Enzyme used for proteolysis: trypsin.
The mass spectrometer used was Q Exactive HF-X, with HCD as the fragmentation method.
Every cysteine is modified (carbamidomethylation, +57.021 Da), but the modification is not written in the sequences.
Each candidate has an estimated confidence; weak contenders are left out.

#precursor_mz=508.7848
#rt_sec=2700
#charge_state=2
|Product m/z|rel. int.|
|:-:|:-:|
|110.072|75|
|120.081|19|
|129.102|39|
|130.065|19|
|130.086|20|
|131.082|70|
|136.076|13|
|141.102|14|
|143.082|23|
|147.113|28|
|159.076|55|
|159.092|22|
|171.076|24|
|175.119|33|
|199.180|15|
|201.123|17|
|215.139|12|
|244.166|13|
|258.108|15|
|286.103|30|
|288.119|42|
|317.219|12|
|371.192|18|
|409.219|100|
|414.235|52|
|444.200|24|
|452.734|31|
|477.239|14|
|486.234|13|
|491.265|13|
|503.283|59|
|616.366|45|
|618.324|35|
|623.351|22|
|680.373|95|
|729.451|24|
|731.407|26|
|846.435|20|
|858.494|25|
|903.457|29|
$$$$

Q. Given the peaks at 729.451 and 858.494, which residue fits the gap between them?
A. The peaks are 129.043 apart, matching glutamate (E) with residue mass 129.043.

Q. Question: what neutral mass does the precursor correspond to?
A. 1015.555 Da, calculated as (m/z − 1.00728) × 2.

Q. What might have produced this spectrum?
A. SAELIGEAVK (secure)

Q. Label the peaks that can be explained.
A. y1-18 129.102, y1-17 130.086, a2 131.082, y1 147.113, b2 159.076, int. GEA 258.108, b3 288.119, y3 317.219, int. IGEA 371.192, y5 503.283, y6 616.366, y7 729.451, y8 858.494

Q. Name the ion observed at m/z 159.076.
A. The peak at m/z 159.076 is b2: the first 2 residues (SA), charge 1+.

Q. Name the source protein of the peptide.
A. Prohibitin (A0A0F7SSM4), residues 246 to 255.

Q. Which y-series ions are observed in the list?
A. y1, y3, y5, y6, y7 and y8.